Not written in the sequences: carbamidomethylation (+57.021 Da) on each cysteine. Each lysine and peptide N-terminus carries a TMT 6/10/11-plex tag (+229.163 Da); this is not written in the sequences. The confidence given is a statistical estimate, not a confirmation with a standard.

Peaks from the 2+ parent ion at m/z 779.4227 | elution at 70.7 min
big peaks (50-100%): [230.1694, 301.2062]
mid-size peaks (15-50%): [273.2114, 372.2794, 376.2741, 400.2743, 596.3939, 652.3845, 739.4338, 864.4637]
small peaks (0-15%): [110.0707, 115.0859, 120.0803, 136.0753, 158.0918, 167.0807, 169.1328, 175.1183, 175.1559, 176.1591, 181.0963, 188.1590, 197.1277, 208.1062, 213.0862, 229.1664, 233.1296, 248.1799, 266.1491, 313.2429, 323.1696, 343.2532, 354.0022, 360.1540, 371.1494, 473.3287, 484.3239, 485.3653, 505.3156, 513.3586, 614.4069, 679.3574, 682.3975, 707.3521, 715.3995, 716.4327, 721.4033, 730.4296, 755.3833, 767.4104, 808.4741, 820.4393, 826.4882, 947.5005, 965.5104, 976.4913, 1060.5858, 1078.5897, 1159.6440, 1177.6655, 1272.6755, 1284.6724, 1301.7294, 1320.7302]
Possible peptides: {"AVIT[+79.9663]PDFEK": "99%"}
Elemental formula: C63[13C]8H115N12[15N]2O22P
Mass error: +3.3 ppm
Intensity explained: 65%
Cleavages seen: 8 of 8
Protein match: Deoxynucleotidyltransferase terminal-interacting protein 2 (DNTTIP2, Q5QJE6)
Location: 607-615
Protein's organism: Homo sapiens
Order taken from the database: none
Explained peaks:
| m/z | ion |
|---|---|
| 376.2741 | y1 |
| 505.3156 | y2 |
| 652.3845 | y3 |
| 767.4104 | y4 |
| 864.4637 | y5 |
| 301.2062 | b1 |
| 400.2743 | b2 |
| 513.3586 | b3 |
| 947.5005 | y6-H3PO4 |
| 1060.5858 | y7-H3PO4 |
| 1159.6440 | y8-H3PO4 |
| 596.3939 | b4-H3PO4 |
| 808.4741 | b6-H3PO4 |
| 273.2114 | a1 |
| 372.2794 | a2 |
| 485.3653 | a3 |
| 730.4296 | p-H3PO4++ |
| 213.0862 | PD internal |
| 360.1540 | PDF internal |
| 120.0803 | imm. F |
| 230.1694 | cleaved tag |

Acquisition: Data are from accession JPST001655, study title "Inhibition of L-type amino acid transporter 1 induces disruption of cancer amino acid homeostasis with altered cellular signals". Taxonomy: Homo sapiens. Conditions of this sample: material: biliary tract cancer cells; strain: KKU-100; time: 30 min; extract: Fe(III)-IMAC phosphopeptide enrichment. enzyme=trypsin. The experiment used Q Exactive as its mass spectrometer.